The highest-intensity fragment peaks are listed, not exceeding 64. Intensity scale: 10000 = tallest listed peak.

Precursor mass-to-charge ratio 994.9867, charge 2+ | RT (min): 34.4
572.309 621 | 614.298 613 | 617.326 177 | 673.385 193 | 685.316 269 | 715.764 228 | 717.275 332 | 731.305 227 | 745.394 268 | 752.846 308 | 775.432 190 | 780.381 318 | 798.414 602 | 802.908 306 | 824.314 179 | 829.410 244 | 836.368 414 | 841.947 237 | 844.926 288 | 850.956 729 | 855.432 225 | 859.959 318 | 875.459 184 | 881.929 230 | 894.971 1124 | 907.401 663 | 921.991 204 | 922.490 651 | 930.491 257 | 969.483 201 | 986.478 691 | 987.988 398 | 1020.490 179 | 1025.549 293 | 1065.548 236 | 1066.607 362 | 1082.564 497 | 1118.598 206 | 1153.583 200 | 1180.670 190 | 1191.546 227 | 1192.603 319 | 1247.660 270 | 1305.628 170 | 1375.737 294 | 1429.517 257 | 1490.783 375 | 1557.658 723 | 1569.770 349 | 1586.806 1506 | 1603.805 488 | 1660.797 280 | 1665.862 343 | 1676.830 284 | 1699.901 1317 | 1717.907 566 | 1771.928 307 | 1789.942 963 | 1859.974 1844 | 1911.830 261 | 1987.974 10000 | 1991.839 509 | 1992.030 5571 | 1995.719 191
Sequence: EQAVWALGNIAGDSIEC[+57.0215]R
Match probability: 90%
Could also be: none close
Modified residues: carbamidomethylation on C17
Formula: C84H133N25O29S
Calculated mass: 1987.9422 Da
Backbone bonds with an ion: 7 of 17
Measured neutral mass: 1987.959 Da
Explained peaks: {"b5": 614.298, "b7": 798.414, "y7": 836.368, "b8": 855.432, "y8": 907.401, "b9": 969.483, "precursor-NH3^2": 986.478, "y9": 1020.490, "b10-NH3": 1065.548, "b10": 1082.564, "b11": 1153.583, "y11": 1191.546, "b12-H2O": 1192.603, "y15": 1660.797}

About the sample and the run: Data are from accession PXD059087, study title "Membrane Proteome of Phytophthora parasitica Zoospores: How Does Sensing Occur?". The analysed material came from Phytophthora nicotianae. Recorded for this sample: material: zoospore flagella membrane fraction; time: zoospore stage; medium: V8 liquid medium, then 2% water agar for 7 days, zoospores released in water; extract: membrane-enriched (Mem-PER), SDS-PAGE gel band in-gel tryptic digest. Enzyme: trypsin. The spectra were recorded on timsTOF Pro.